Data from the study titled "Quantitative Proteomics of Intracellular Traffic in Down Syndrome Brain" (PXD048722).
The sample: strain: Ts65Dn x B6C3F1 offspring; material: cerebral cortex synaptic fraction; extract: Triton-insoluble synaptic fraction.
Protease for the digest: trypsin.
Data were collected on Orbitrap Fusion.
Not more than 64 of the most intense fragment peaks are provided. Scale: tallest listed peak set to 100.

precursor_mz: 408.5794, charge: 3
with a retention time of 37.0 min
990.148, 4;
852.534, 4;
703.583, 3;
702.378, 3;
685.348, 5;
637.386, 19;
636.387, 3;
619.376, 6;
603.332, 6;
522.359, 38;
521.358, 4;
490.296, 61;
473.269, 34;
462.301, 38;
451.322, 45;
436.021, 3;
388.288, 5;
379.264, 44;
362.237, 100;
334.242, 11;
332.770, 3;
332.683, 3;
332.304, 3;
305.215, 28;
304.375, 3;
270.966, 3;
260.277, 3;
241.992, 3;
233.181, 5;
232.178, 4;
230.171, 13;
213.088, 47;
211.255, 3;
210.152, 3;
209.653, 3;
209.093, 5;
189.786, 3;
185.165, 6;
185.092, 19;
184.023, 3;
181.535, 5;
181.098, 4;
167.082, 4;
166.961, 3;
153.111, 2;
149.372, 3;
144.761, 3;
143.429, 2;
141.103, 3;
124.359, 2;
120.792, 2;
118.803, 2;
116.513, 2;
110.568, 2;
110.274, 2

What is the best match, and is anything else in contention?
(tmtpro)-GAGPDAK(tmtpro) (0.95)

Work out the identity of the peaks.
- internal PD-CO, 185.092
- internal PD, 213.088
- intact tag, 305.215
- a1, 334.242
- b1, 362.237
- y1, 451.322
- a3, 462.301
- b3, 490.296
- y2, 522.359
- y3-H2O, 619.376
- y3, 637.386
- b5, 702.378

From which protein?
Period circadian protein homolog 3 (Per3, O70361), residues 935 to 941; the same sequence is also encoded elsewhere (other genes: 1).